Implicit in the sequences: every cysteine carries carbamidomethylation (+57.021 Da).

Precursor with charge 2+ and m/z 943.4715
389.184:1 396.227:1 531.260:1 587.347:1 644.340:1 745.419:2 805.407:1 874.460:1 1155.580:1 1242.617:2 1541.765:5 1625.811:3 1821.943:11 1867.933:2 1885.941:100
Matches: {"M[Oxidation]LQAALSGSHEASGEILR": 0.90}
Mods: oxidation on M1
Molecular formula: C78H132N24O28S
Theoretical neutral mass: 1884.9364 Da
Explained intensity: 85%
Backbone bonds with an ion: 8 of 17
Source protein: Elongator complex protein 1 (Elp1, Q7TT37)
Neutral mass: 1884.928 Da
Fragment ions: 1885.94 precursor, 1625.81 y16, 745.42 y7, 1242.62 y12, 644.34 b6, 587.35 y5, 531.26 b5, 1155.58 y11, 389.18 b3, 874.46 y8

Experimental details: In terms of species, the sample is from Mus musculus. Sample conditions: treatment: proximity-dependent biotinylation of Lima1 interactors; extract: anti-biotin antibody enrichment of biotinylated peptides. enzyme=trypsin. Acquisition was done on timsTOF Pro. Fragment m/z values are singly charged equivalents where a charge could be assigned, and as recorded otherwise.